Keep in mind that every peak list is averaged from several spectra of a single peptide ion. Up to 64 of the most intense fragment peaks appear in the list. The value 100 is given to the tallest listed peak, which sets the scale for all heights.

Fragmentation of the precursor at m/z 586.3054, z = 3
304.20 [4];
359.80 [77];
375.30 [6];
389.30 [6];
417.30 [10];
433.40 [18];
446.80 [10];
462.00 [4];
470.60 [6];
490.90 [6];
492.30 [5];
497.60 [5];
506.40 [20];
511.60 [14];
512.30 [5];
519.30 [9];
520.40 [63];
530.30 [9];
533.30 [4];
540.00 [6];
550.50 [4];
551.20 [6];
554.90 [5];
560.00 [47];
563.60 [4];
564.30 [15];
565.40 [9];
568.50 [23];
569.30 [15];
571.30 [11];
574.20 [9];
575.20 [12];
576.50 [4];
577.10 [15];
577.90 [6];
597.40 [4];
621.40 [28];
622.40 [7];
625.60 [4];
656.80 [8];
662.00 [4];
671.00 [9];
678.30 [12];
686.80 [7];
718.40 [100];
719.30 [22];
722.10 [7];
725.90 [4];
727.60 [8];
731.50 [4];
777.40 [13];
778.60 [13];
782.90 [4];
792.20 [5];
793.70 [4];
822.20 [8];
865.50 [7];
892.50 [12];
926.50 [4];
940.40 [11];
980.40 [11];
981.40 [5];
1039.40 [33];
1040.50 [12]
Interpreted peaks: y3 +IER at 417.30, y4 +F at 564.30, y5 +G at 621.40, y6 +P at 718.40, y6^2 at 359.80, y7 +F at 865.50, y7^2 at 433.40, y8 +D at 980.40, y8^2 at 490.90, b6 at 678.30, b7 +V at 777.40, b7^2 at 389.30, b8 +D at 892.50, b8^2 at 446.80, b9 +F at 1039.40, b9^2 at 520.40, b12^2 +PGF at 671.00, b13^2 +I at 727.60, b10-H2O^2 at 560.00, y5 iso1 at 622.40, y6 iso1 at 719.30, y8 iso1 at 981.40, b9 iso1 at 1040.50
Peptide: ALHNEIVDFPGFIER
P(correct): 99%
Could also be: nothing close
Modified residues: none
Organism: Schizosaccharomyces pombe
Order not shown by the fragments: A1-I6, E14-R15

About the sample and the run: The sample material stems from Schizosaccharomyces pombe. Fragmentation used: CID. Fragment m/z values are accurate only to about 0.5.